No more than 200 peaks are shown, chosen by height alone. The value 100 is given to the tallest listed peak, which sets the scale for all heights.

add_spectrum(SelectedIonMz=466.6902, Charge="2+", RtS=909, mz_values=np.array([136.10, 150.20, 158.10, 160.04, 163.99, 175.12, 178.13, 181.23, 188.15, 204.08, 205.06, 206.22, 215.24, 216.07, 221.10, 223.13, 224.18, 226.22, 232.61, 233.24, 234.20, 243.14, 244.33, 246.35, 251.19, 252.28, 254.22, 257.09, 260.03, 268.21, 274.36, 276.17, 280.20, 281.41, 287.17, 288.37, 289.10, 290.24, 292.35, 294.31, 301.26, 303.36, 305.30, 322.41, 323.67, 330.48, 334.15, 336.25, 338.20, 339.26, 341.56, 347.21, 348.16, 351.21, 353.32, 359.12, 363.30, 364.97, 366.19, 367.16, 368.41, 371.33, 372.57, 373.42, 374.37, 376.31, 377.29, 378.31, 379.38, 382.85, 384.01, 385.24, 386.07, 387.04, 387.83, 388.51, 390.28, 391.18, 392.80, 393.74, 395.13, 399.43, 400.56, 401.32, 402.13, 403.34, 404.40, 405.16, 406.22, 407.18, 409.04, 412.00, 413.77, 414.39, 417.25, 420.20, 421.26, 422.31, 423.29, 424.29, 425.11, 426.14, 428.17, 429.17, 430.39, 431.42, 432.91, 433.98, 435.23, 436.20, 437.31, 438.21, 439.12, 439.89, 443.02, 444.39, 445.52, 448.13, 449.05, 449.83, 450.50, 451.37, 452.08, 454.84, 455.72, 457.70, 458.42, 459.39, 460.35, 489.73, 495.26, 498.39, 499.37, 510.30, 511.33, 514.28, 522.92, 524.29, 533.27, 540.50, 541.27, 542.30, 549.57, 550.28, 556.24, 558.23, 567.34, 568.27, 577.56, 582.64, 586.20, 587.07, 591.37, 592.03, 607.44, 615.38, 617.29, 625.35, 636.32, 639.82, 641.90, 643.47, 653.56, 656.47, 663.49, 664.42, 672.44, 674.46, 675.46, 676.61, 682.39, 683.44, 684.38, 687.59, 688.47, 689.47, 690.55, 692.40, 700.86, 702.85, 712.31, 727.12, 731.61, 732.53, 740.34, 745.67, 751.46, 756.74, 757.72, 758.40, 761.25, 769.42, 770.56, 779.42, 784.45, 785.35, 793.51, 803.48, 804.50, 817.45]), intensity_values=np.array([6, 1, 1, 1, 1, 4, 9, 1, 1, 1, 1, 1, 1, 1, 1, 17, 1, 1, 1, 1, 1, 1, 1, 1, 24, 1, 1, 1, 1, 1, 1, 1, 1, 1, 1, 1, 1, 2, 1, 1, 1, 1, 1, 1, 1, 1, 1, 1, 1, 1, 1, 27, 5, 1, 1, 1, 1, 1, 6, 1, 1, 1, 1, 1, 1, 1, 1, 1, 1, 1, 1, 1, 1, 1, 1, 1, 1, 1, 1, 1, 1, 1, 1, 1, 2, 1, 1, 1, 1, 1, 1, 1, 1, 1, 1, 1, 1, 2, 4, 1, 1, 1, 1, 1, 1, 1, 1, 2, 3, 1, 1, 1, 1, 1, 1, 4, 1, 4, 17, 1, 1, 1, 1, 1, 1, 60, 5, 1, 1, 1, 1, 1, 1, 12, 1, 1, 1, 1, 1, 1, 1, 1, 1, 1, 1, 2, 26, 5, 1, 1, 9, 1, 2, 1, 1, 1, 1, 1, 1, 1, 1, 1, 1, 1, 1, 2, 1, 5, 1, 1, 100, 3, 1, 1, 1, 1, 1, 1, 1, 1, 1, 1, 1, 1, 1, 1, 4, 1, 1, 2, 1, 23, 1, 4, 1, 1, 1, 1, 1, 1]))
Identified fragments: 175.12 (y1), 347.21 (y3), 510.30 (y4), 567.34 (y5), 682.39 (y6), 769.42 (y7), 251.19 (b2), 366.19 (b3), 423.29 (b4), 586.20 (b5), 758.40 (b7), 664.42 (y6-18), 751.46 (y7-18), 223.13 (a2), 558.23 (a5), 457.70 (precursor-18^2), 367.16 (b3 iso1), 424.29 (b4 iso1), 511.33 (y4 iso1), 587.07 (b5 iso1), 683.44 (y6 iso1), 770.56 (y7 iso1)
Peptide call: YSDGYGDR
Posterior probability: 0.99
PTMs: none | Chemical formula: C39H53N11O16 | Calculated monoisotopic mass: 931.3672 Da | Cleavages seen: 6 of 7 | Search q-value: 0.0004

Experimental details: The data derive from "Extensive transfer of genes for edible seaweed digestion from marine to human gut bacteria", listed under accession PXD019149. Organism(s): Bacteroides thetaiotaomicron. Bacteroides thetaiotaomicron strain 3731 was grown on seaweed-derived carrageenan or galactose as the sole carbon source, in triplicate. Soluble, secreted and membrane proteomes were enriched and analysed by LC-MS/MS to find proteins used in seaweed polysaccharide degradation. The sample: strain: 3731. Digestion was done with trypsin. Instrument = LTQ Orbitrap Classic; fragmentation = CID. The fragment scans are low resolution (about ±0.5 m/z).